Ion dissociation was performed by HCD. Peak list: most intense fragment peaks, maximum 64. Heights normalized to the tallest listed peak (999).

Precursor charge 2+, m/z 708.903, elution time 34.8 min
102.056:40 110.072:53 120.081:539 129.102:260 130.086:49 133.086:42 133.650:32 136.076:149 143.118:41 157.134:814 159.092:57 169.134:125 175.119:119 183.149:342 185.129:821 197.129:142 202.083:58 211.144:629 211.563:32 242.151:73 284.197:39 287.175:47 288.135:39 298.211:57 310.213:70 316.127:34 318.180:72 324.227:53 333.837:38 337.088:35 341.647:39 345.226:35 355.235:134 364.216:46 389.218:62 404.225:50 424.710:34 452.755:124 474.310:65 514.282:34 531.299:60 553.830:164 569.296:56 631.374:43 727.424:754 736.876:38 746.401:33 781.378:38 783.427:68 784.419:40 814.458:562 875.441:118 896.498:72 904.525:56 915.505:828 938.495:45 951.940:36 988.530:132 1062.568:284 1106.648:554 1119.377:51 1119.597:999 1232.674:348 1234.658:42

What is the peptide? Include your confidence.
AILGFTSPVWAVR
Probability correct: 99%

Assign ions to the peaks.
175.119: y1; 345.226: y3; 531.299: y4; 727.424: y6; 364.216: y6++; 814.458: y7; 915.505: y8; 1062.568: y9; 1119.597: y10; 1232.674: y11; 185.129: b2; 298.211: b3; 355.235: b4; 514.282: y4-NH3; 157.134: a2; 169.134: int. PV-CO; 197.129: int. PV; 284.197: int. ILG; 318.180: int. LGF; 120.081: F immonium; 159.092: W immonium
Likely interfering peptide: LPVPLLTIYSATK (2+, m/z 708.43): 211.144: b2; 310.213: b3; 569.296: y5; 783.427: y7; 1106.648: y10